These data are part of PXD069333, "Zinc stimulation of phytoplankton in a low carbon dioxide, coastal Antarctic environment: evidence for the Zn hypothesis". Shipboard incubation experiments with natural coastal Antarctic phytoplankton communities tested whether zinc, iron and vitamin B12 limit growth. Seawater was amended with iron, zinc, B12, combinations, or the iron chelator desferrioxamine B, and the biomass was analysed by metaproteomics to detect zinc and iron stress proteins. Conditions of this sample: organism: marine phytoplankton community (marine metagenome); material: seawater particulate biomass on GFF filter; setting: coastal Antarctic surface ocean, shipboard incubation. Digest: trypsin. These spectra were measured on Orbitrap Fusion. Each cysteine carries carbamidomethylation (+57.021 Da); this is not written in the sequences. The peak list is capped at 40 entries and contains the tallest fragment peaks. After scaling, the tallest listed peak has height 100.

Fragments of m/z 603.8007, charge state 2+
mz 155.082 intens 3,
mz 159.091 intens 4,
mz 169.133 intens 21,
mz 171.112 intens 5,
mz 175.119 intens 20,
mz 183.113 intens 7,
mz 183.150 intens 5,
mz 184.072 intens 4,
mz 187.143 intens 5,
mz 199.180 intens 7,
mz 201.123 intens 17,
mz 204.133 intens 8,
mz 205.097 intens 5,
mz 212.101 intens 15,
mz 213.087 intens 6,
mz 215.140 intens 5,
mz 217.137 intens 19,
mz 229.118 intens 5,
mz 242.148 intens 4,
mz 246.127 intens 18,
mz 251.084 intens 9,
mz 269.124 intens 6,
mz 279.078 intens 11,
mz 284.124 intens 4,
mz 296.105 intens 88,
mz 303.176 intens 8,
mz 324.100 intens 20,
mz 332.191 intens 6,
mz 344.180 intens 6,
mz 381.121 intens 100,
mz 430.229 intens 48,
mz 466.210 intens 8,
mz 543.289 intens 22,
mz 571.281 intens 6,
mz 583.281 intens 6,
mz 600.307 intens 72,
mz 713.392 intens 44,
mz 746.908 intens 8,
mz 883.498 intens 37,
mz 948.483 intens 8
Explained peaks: 204.133 is y2; 332.191 is y4; 543.289 is y6; 600.307 is y7; 713.392 is y8; 883.498 is y10; 324.100 is b2; 381.121 is b3; 583.281 is y7-NH3; 296.105 is a2; 155.082 is internal-GP; 171.112 is internal-GL; 212.101 is internal-PN; 269.124 is internal-GPN
Peptide call: CYGLIGPNGAGK, firm
Chemical formula: C52H83N15O16S
Error: +0.5 ppm
Share of listed intensity explained: 62%
Backbone bonds with an ion: 7 of 11
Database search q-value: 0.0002
Order not shown by the fragments: C1-Y2, P7-N8, G9-A10, G11-K12